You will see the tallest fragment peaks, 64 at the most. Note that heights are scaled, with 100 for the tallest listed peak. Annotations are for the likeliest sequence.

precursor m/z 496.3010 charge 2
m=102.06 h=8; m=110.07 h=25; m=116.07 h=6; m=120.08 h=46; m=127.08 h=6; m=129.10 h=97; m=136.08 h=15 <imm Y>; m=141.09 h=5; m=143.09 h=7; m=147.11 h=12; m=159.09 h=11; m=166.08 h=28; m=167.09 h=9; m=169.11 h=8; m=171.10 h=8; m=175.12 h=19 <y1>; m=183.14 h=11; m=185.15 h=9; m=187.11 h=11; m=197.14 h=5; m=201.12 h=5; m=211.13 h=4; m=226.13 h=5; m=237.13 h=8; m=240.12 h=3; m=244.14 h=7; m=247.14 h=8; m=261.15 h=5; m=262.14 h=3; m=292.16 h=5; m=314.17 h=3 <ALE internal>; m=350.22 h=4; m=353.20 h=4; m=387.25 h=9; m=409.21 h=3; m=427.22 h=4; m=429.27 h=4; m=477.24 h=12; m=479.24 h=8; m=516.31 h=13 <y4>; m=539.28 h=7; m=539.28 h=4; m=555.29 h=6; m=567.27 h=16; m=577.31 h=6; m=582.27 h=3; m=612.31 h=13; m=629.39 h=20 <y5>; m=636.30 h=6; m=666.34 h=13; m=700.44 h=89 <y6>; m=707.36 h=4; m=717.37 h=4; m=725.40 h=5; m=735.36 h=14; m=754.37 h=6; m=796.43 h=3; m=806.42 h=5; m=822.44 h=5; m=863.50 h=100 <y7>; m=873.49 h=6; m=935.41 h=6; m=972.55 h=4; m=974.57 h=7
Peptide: KYALEVIR (confidence 0.98)
Mods: none
Molecular formula: C46H78N12O12
Monoisotopic mass: 990.5862 Da
Explained intensity: 32%
Bond coverage: 5 of 7
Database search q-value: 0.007

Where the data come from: Enzymatic digestion was performed using trypsin.